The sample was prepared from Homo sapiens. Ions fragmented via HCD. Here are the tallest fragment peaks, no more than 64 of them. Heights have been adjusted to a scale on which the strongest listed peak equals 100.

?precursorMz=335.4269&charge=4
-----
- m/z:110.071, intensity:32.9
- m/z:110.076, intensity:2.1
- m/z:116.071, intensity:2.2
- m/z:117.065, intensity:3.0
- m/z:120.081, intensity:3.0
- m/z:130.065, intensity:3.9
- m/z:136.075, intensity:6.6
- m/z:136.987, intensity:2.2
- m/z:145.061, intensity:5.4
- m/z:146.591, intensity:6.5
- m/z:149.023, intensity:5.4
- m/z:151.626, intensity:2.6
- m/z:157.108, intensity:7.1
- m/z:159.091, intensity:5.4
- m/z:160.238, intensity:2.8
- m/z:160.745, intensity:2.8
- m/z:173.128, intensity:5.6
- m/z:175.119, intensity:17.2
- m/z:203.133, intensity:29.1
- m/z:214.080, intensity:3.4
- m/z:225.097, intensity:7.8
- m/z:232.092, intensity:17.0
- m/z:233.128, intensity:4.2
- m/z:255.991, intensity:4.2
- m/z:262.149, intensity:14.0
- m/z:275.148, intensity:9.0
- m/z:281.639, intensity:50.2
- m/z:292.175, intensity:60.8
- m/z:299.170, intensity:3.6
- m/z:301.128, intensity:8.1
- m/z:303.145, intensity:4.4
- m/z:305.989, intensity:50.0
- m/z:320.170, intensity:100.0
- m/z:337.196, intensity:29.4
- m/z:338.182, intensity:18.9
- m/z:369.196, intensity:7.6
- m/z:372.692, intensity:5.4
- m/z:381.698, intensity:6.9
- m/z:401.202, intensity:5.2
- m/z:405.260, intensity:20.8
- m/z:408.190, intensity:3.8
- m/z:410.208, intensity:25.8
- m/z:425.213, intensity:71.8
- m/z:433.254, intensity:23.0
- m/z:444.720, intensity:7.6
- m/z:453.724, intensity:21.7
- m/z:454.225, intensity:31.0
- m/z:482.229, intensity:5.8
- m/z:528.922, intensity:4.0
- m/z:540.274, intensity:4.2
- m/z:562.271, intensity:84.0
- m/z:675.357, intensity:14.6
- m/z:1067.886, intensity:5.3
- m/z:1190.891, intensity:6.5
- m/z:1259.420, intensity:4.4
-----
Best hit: RYISGSIHYSR
Estimated probability: 99%
Matched intensity: 72%; Backbone bonds with an ion: 9 of 10; Protein: Beta-galactosidase (GLB1, P16278); Organism: Homo sapiens; Measured neutral mass: 1337.678 Da
Fragment matches: b2 320.170; y4 562.271; y3 425.213; a2 292.175; y4^2 281.639; H immonium 110.071; y7^2 410.208; b3 433.254; y8^2 453.724; a3 405.260; y5^2 338.182; y1 175.119; int. SGS 232.092; y5 675.357; y2 262.149; int. HY 301.128; y8-H2O^2 444.720; y1-H2O 157.108; y6^2 381.698; Y immonium 136.075; y6-H2O^2 372.692; int. SG 145.061; y7-H2O^2 401.202; b2-NH3 303.145; y3-NH3 408.190; int. SGS-H2O 214.080; int. SG-CO 117.065